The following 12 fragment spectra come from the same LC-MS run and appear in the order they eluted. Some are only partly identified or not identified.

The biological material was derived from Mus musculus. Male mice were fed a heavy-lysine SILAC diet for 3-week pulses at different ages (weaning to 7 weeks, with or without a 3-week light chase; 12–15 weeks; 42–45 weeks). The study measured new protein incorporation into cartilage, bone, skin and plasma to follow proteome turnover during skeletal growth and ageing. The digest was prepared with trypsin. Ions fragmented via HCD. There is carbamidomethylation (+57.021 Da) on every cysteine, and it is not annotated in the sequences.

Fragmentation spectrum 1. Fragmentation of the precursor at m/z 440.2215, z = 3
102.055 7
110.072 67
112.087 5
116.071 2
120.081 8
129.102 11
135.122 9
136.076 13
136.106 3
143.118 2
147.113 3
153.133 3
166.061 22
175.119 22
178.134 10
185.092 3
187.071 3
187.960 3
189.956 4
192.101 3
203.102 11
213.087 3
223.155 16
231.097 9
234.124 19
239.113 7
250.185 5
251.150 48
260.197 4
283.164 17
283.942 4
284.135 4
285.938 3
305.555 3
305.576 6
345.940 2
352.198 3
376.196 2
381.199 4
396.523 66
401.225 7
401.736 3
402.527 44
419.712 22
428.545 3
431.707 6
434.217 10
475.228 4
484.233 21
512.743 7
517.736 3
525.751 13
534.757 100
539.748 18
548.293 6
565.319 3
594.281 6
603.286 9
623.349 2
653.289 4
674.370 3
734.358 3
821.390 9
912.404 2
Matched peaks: 175.12 -> y1 +R; 623.35 -> y5; 381.20 -> b3 +RSH; 284.14 -> b5^2 +EG; 434.22 -> precursor-H2O^3; 102.06 -> imm. E; 110.07 -> imm. H; 112.09 -> imm. R-NH3; 136.08 -> imm. Y
Putative peptide: RSHEGETAYIR
Conf.: 25%
Other contenders: none of these 75%

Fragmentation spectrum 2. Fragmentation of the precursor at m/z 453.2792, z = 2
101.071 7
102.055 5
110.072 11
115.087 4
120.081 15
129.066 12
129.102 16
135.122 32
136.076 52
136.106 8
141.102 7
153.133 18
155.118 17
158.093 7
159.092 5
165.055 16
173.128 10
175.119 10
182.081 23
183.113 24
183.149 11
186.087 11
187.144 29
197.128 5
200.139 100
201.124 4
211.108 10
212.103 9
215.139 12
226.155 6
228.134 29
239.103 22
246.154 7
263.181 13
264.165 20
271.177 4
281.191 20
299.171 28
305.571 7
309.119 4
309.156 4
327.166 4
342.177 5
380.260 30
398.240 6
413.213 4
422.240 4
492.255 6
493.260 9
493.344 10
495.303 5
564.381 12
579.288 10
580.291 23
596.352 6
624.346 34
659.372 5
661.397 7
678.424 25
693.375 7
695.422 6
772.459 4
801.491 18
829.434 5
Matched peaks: 153.13 -> y1 +K[+6.0201]; 281.19 -> y2 +Q; 380.26 -> y3 +V; 493.34 -> y4 +I; 564.38 -> y5 +A; 678.42 -> y6 +N; 228.13 -> b2 +NL; 342.18 -> b3 +N; 413.21 -> b4 +A; 135.12 -> y1-H2O; 136.11 -> y1-NH3; 263.18 -> y2-H2O; 264.17 -> y2-NH3; 661.40 -> y6-NH3; 211.11 -> b2-NH3; 200.14 -> a2; 299.17 -> internal-LNA; 398.24 -> internal-NAIV; 101.07 -> imm. Q
Putative peptide: NLNAIVQK[+6.0201]
Conf.: 99%

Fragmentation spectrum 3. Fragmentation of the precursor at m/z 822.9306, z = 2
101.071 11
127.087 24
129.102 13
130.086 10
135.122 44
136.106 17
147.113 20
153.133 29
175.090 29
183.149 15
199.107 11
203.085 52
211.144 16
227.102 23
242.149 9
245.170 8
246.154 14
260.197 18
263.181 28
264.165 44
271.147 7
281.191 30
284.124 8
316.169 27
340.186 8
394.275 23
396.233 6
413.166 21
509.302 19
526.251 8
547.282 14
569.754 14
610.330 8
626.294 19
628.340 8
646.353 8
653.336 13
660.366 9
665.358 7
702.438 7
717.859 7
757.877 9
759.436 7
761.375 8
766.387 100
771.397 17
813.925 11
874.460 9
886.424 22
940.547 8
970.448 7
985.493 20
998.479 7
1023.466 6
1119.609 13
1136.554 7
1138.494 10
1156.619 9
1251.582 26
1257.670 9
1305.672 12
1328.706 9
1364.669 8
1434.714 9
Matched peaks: 153.13 -> y1 +K[+6.0201]; 281.19 -> y2 +Q; 394.28 -> y3 +I; 509.30 -> y4 +D; 771.40 -> y6 +FD; 886.42 -> y7 +D; 985.49 -> y8 +V; 1119.61 -> y9 +K[+6.0201]; 1305.67 -> y11 +GE; 653.34 -> y11^2; 1434.71 -> y12 +E; 717.86 -> y12^2; 766.39 -> y13^2 +P; 211.14 -> b2 +IP; 340.19 -> b3 +E; 526.25 -> b5 +GE; 660.37 -> b6 +K[+6.0201]; 759.44 -> b7 +V; 874.46 -> b8 +D; 1136.55 -> b10 +FD; 1251.58 -> b11 +D; 626.29 -> b11^2; 1364.67 -> b12 +I; 135.12 -> y1-H2O; 136.11 -> y1-NH3; 263.18 -> y2-H2O; 264.17 -> y2-NH3; 757.88 -> y13-NH3^2; 183.15 -> a2; 813.93 -> precursor-H2O^2; 199.11 -> internal-PE-CO; 227.10 -> internal-PE; 242.15 -> internal-IQ; 284.12 -> internal-PEG; 413.17 -> internal-PEGE; 547.28 -> internal-PEGEK[+6.0201]; 646.35 -> internal-PEGEK[+6.0201]V; 101.07 -> imm. Q
Putative peptide: IPEGEK[+6.0201]VDFDDIQK[+6.0201]
Conf.: 99%

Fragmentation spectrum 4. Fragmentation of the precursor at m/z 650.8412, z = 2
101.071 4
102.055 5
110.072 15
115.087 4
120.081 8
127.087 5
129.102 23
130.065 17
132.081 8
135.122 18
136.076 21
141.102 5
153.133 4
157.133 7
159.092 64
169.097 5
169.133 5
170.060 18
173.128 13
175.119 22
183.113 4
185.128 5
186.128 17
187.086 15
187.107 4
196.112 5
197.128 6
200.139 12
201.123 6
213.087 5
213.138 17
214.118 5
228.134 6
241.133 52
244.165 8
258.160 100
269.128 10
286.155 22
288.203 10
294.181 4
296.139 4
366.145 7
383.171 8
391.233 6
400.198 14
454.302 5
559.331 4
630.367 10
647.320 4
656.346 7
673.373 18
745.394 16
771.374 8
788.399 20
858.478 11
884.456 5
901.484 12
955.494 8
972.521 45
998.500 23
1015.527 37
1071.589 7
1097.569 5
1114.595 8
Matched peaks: 175.12 -> y1 +R; 288.20 -> y2 +I; 559.33 -> y4 +NR[+0.9840]; 673.37 -> y5 +N; 788.40 -> y6 +D; 901.48 -> y7 +L; 1015.53 -> y8 +N; 1114.60 -> y9 +V; 286.16 -> b2 +WV; 400.20 -> b3 +N; 656.35 -> y5-NH3; 771.37 -> y6-NH3; 884.46 -> y7-NH3; 998.50 -> y8-NH3; 1097.57 -> y9-NH3; 383.17 -> b3-NH3; 258.16 -> a2; 200.14 -> internal-NL-CO; 214.12 -> internal-VN; 228.13 -> internal-NL; 159.09 -> imm. W
Putative peptide: WVNLDNNR[+0.9840]IR
Conf.: 90%

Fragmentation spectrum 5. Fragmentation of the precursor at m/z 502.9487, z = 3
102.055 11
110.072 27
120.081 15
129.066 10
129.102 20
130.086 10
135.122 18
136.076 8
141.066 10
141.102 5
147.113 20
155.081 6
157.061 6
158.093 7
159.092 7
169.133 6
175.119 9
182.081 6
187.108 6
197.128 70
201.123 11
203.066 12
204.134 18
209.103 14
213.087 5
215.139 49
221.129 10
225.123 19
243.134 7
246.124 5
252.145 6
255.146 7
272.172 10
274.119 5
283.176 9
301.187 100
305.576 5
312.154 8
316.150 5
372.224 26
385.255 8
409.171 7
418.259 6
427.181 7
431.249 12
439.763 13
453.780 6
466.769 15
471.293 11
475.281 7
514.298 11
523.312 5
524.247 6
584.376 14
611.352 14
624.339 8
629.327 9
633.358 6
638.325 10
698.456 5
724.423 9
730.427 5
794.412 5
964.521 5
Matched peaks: 147.11 -> y1 +K; 204.13 -> y2 +G; 301.19 -> y3 +P; 372.22 -> y4 +A; 471.29 -> y5 +V; 584.38 -> y6 +I; 439.76 -> y8^2 +HR[+0.9840]; 475.28 -> y9^2 +A; 243.13 -> b2 +EL; 129.10 -> y1-H2O; 130.09 -> y1-NH3; 187.11 -> y2-NH3; 283.18 -> y3-H2O; 431.25 -> y8-NH3^2; 466.77 -> y9-NH3^2; 523.31 -> y10-NH3^2; 624.34 -> y12-NH3^2; 225.12 -> b2-H2O; 312.15 -> b3-H2O; 427.18 -> b4-H2O; 102.06 -> a1; 215.14 -> a2; 155.08 -> internal-PG; 201.12 -> internal-LS; 203.07 -> internal-SD; 209.10 -> internal-AH; 316.15 -> internal-LSD; 110.07 -> imm. H
Putative peptide: ELSDIAHR[+0.9840]IVAPGK
Conf.: 90%

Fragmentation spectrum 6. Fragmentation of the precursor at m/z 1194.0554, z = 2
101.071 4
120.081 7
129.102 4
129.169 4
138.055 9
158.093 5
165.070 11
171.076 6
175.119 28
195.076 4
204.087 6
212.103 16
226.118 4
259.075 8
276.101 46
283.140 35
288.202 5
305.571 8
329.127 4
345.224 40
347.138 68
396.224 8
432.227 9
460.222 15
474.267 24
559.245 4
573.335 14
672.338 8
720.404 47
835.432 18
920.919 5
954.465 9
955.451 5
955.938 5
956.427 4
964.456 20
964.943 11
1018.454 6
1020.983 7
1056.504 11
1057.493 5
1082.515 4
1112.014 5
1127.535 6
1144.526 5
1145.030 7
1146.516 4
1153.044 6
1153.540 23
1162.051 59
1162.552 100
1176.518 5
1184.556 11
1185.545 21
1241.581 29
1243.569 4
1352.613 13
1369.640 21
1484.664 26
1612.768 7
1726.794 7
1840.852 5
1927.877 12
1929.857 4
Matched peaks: 175.12 -> y1 +R; 288.20 -> y2 +L; 345.22 -> y3 +G; 474.27 -> y4 +E; 573.34 -> y5 +V; 720.40 -> y6 +F; 835.43 -> y7 +D; 1127.54 -> y9 +YE; 1184.56 -> y10 +G; 1241.58 -> y11 +G; 1369.64 -> y12 +Q; 1484.66 -> y13 +D; 1612.77 -> y14 +K; 1726.79 -> y15 +N; 1840.85 -> y16 +N; 920.92 -> y16^2; 1927.88 -> y17 +S; 1020.98 -> y18^2 +I; 1056.50 -> y19^2 +A; 276.10 -> b2 +M[+15.9949]Q; 347.14 -> b3 +A; 460.22 -> b4 +I; 1018.45 -> b9; 1146.52 -> b10 +Q; 158.09 -> y1-NH3; 1352.61 -> y12-NH3; 1112.01 -> y20-NH3^2; 212.10 -> b2-CH4SO; 259.08 -> b2-NH3; 283.14 -> b3-CH4SO; 329.13 -> b3-H2O; 396.22 -> b4-CH4SO; 954.47 -> b9-CH4SO; 1082.52 -> b10-CH4SO; 432.23 -> a4; 1162.05 -> precursor-CH4SO^2; 1185.55 -> precursor-NH3^2; 101.07 -> imm. Q; 120.08 -> imm. F; 1162.55 -> precursor-CH4SO^2 iso1
Putative peptide: M[+15.9949]QAISNNKDQGGYEDFVEGLR
Conf.: 99%

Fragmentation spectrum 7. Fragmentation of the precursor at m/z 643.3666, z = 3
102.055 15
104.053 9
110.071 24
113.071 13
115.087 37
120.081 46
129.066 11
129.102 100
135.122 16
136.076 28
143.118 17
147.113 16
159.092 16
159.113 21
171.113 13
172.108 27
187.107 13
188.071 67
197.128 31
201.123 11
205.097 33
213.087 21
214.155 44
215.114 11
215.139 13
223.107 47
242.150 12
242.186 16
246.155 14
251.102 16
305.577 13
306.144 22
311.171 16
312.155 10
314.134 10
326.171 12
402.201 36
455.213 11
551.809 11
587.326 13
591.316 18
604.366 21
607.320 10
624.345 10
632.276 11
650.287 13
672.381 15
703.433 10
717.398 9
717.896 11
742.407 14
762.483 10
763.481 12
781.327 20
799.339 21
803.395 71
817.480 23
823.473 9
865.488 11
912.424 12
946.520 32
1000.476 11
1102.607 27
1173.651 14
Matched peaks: 147.11 -> y1 +K; 604.37 -> y5; 703.43 -> y6 +V; 817.48 -> y7 +N; 946.52 -> y8 +E; 1102.61 -> y10 +GV; 551.81 -> y10^2; 1173.65 -> y11 +A; 587.33 -> y11^2; 672.38 -> y13^2 +GL; 242.15 -> b2 +QI; 129.10 -> y1-H2O; 311.17 -> b3-H2O; 312.16 -> b3-NH3; 624.35 -> b6-NH3; 865.49 -> b9-NH3; 214.16 -> a2; 102.06 -> imm. E
Putative peptide: QISVRGLAGVENVSELKK selected as M+1
Conf.: 90%

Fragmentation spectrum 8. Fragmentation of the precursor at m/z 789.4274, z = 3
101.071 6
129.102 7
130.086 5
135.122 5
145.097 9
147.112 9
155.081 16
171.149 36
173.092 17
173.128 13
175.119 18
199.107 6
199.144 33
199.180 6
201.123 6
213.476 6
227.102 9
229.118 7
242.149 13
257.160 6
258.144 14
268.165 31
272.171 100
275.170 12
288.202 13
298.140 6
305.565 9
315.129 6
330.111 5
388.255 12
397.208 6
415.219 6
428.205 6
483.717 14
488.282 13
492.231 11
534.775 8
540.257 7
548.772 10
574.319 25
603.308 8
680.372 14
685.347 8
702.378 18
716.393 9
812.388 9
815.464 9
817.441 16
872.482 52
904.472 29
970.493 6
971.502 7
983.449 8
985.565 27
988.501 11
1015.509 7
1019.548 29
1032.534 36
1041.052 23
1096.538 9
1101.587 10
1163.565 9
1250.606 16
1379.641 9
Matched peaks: 147.11 -> y1 +K; 275.17 -> y2 +Q; 388.26 -> y3 +I; 574.32 -> y5 +GE; 702.38 -> y6 +Q; 815.46 -> y7 +I; 872.48 -> y8 +G; 985.57 -> y9 +L; 1041.05 -> y19^2; 173.09 -> b2 +AT; 129.10 -> y1-H2O; 130.09 -> y1-NH3; 257.16 -> y2-H2O; 258.14 -> y2-NH3; 685.35 -> y6-NH3; 1032.53 -> y19-NH3^2; 155.08 -> b2-H2O; 268.17 -> b3-H2O; 1250.61 -> b12-H2O; 1101.59 -> b21-H2O^2; 145.10 -> a2; 242.15 -> internal-GAI; 298.14 -> internal-PEA; 315.13 -> internal-QGE; 101.07 -> imm. Q
Putative peptide: ATLPEADR[+0.9840]ERGAILGIQGEIQK
Conf.: 30%
Other contenders: ATLPEADRER[+0.9840]GAILGIQGEIQK 10%; none of these 60%
The doubt is over which residue is modified.

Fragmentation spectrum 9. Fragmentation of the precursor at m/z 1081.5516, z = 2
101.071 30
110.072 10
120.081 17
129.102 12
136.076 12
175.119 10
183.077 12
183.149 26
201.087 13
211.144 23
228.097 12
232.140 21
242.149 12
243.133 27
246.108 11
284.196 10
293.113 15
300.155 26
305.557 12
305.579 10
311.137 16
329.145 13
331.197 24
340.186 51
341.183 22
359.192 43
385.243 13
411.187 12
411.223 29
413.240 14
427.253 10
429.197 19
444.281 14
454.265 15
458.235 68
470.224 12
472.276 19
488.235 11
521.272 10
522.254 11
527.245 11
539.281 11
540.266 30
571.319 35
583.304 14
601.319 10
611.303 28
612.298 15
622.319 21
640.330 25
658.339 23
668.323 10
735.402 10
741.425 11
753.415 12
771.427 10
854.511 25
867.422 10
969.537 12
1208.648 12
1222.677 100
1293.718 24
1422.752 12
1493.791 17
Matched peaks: 175.12 -> y1 +R; 232.14 -> y2 +G; 458.24 -> y4 +PE; 571.32 -> y5 +L; 741.43 -> y7 +GI; 854.51 -> y8 +L; 969.54 -> y9 +D; 1222.68 -> y12 +PGV; 1293.72 -> y13 +A; 1422.75 -> y14 +E; 1493.79 -> y15 +A; 201.09 -> b2 +EA; 329.15 -> b3 +Q; 539.28 -> b5 +PL; 668.32 -> b6 +E; 183.08 -> b2-H2O; 311.14 -> b3-H2O; 521.27 -> b5-H2O; 522.25 -> b5-NH3; 640.33 -> a6; 284.20 -> internal-LGI; 340.19 -> internal-PLE; 411.22 -> internal-PLEA; 540.27 -> internal-PLEAE; 611.30 -> internal-PLEAEA; 101.07 -> imm. Q
Putative peptide: EAQPLEAEAPGVDLGILPEGR selected as M+1
Conf.: 90%

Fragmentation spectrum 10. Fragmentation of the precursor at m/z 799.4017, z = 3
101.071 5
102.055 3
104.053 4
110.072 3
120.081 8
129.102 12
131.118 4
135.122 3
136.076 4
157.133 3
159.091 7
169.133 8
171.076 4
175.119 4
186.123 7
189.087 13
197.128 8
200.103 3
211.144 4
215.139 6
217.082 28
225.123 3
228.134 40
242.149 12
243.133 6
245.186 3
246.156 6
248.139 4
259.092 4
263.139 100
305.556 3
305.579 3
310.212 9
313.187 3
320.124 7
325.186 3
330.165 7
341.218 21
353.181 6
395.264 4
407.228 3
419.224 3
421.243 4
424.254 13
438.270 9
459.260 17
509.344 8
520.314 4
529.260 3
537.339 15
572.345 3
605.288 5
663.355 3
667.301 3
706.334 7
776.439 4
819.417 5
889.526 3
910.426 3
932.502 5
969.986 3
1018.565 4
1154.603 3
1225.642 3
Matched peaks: 245.19 -> y2 +IL; 1154.60 -> y10; 1225.64 -> y11 +A; 969.99 -> y18^2; 217.08 -> b2 +SE; 330.17 -> b3 +L; 529.26 -> b5 +QA; 910.43 -> b17-H2O^2; 189.09 -> a2; 101.07 -> imm. Q; 102.06 -> imm. E; 110.07 -> imm. H
Putative peptide: SELQAALEEAEASLEHEEGKIL
Conf.: 85%
Other contenders: none of these 15%

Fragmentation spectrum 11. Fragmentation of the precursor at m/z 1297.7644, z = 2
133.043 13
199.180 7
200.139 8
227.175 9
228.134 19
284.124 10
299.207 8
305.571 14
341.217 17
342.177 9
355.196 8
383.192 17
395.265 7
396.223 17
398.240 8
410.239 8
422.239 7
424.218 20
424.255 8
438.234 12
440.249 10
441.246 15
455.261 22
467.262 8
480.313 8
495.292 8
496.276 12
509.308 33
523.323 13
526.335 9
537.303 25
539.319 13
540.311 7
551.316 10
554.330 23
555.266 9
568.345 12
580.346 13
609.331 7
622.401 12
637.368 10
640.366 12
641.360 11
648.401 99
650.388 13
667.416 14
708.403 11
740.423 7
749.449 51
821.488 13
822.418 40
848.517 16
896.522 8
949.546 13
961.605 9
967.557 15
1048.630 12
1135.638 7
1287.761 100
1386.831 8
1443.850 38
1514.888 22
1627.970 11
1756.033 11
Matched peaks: 480.31 -> y4; 648.40 -> y6 +PA; 749.45 -> y7 +T; 848.52 -> y8 +V; 961.61 -> y9 +L; 1048.63 -> y10 +S; 1287.76 -> y13 +PAA; 1386.83 -> y14 +V; 1443.85 -> y15 +G; 1514.89 -> y16 +A; 1627.97 -> y17 +L; 1756.03 -> y19 +GA; 441.25 -> b5; 554.33 -> b6 +L; 667.42 -> b7 +L; 896.52 -> b10 +TAG; 967.56 -> b11 +A; 424.22 -> b5-NH3; 537.30 -> b6-NH3; 650.39 -> b7-NH3; 821.49 -> b9-H2O; 949.55 -> b11-H2O; 526.34 -> a6; 199.18 -> internal-LL-CO; 200.14 -> internal-IN-CO; 227.18 -> internal-LL; 228.13 -> internal-IN; 284.12 -> internal-PAD; 341.22 -> internal-INL; 342.18 -> internal-GGIN; 383.19 -> internal-PADV; 398.24 -> internal-GINL; 440.25 -> internal-PAASL; 496.28 -> internal-PADVI; 539.32 -> internal-PAASLV
Putative peptide: VGGINLLTAGALAGVPAASLVTPADVIK[+6.0201]
Conf.: 99%

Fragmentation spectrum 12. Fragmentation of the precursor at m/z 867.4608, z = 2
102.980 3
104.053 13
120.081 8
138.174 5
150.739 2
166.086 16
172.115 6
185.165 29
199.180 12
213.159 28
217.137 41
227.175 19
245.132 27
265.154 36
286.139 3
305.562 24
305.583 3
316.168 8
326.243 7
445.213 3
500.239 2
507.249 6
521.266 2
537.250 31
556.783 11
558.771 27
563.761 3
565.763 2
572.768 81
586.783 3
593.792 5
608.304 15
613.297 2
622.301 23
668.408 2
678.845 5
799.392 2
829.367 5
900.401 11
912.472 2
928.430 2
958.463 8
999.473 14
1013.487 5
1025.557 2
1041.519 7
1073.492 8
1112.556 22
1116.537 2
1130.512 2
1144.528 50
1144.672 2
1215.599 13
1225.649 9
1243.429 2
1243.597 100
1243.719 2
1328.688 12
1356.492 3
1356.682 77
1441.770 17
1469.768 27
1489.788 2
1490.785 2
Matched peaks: 166.09 -> y1 +F; 265.15 -> y2 +V; 1489.79 -> y13; 245.13 -> b2 +ML; 316.17 -> b3 +A; 445.21 -> b4 +E; 958.46 -> b8; 1073.49 -> b9 +D; 537.25 -> b9^2; 1144.53 -> b10 +A; 572.77 -> b10^2; 1243.60 -> b11 +V; 622.30 -> b11^2; 1356.68 -> b12 +L; 678.85 -> b12^2; 1469.77 -> b13 +L; 563.76 -> b10-H2O^2; 613.30 -> b11-H2O^2; 217.14 -> a2; 1116.54 -> a10; 1215.60 -> a11; 1328.69 -> a12; 1441.77 -> a13; 185.17 -> internal-VL-CO; 199.18 -> internal-LL-CO; 213.16 -> internal-VL; 227.18 -> internal-LL; 286.14 -> internal-DAV; 326.24 -> internal-VLL; 104.05 -> imm. M; 120.08 -> imm. F; 1490.79 -> y13 iso1
Putative peptide: MLAEDELRDAVLLVF
Conf.: 99%